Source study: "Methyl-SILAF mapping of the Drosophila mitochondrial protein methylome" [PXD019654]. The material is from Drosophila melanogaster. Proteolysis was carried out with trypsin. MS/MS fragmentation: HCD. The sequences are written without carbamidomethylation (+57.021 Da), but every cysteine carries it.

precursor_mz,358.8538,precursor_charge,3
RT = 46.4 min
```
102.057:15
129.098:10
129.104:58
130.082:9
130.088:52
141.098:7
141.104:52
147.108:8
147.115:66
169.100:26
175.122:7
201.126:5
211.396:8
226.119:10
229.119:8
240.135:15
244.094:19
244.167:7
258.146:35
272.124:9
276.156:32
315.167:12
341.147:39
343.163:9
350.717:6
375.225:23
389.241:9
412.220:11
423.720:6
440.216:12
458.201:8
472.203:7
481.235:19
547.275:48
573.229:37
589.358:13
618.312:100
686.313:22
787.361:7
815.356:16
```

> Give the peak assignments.
mz,ion
147.115,y1 +K
276.156,y2 +E
389.241,y3 +L
423.720,y7++
481.235,y8++ +D
229.119,b2 +ID
686.313,b6
129.104,y1-H2O
130.088,y1-NH3
258.146,y2-H2O
201.126,a2
458.201,int. DRDA

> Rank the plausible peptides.
1) IDRDADLEK (prob. 0.99)